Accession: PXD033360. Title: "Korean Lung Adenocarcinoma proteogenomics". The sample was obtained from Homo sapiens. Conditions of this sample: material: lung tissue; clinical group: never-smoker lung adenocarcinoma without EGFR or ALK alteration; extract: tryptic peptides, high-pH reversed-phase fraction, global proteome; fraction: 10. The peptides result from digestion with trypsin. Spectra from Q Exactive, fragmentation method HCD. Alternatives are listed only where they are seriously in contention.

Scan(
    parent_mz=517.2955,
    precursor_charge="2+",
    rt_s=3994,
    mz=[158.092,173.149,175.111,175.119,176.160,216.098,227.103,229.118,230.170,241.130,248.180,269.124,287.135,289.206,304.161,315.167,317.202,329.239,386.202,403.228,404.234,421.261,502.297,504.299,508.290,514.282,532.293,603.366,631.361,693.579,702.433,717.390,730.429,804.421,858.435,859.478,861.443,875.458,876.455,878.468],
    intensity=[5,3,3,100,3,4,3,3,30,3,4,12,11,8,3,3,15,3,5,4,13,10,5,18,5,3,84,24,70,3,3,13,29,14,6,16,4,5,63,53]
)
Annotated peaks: 158.092 (y(1)-17); 175.119 (y(1)); 216.098 (internal SQ); 229.118 (internal VE); 230.170 (intact tag); 287.135 (y(2)-17); 289.206 (a(1)); 304.161 (y(2)); 315.167 (internal SQV); 317.202 (b(1)); 386.202 (y(3)-17); 403.228 (y(3)); 404.234 (b(2)); 502.297 (y(4)); 504.299 (a(3)); 508.290 (precursor-18^2); 514.282 (b(3)-18); 532.293 (b(3)); 603.366 (a(4)); 631.361 (b(4)); 702.433 (a(5)); 717.390 (y(6)); 730.429 (b(5)); 859.478 (b(6))
Proposed peptide: [TMT6plex]-SSQVVER
Assignment confidence: 99%
Other contenders: none
Intensity explained: 71%
Cleavages seen: 6 of 6
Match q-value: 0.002
From protein: Actin-related protein 2/3 complex subunit 4 (ARPC4, P59998)
Location: 26-32
Observed mass: 1032.576 Da
Cleavage: one end was not made by the enzyme